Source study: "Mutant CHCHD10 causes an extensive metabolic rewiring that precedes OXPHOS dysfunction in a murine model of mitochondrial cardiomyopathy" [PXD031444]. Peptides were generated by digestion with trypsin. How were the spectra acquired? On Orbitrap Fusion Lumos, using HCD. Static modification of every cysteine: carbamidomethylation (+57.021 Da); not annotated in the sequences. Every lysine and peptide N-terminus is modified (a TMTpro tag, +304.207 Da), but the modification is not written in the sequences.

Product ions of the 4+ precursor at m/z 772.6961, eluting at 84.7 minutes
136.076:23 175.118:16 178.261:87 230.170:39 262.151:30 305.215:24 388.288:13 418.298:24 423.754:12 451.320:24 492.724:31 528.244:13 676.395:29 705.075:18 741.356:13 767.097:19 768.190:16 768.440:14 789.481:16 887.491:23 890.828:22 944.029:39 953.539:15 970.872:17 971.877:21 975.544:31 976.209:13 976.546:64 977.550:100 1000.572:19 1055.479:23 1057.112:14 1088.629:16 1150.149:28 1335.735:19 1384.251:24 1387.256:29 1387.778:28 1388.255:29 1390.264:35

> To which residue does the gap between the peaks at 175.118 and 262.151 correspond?
The spacing of 87.033 matches serine (S), whose residue mass is 87.032.

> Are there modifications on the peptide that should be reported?
Yes, the peptide carries deamidation on Q7.

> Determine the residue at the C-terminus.
Arginine, symbol R.

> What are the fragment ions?
y(10)^2+	944.029
b(7)	975.544
y(2)	262.151
b(4)	676.395
y(14)^2+	1150.149
intact tag	305.215
b(1)	418.298
y(9)^2+	887.491
y(18)^3+	890.828
b(18)^3+	971.877
y(18)^2+	1335.735
y(14)^3+	767.097
y(11)^2+	1000.572
y(12)^3+	705.075
precursor-H2O^4+	768.190
b(8)	1088.629
y(1)	175.118
b(5)	789.481
y(12)^2+	1057.112
precursor-NH3^4+	768.440

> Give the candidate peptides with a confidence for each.
  LNSGLGQ[+0.9840]LILKEEMEKESR: very high, 98%

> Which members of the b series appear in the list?
b1, b4, b5, b7, b8 and b18.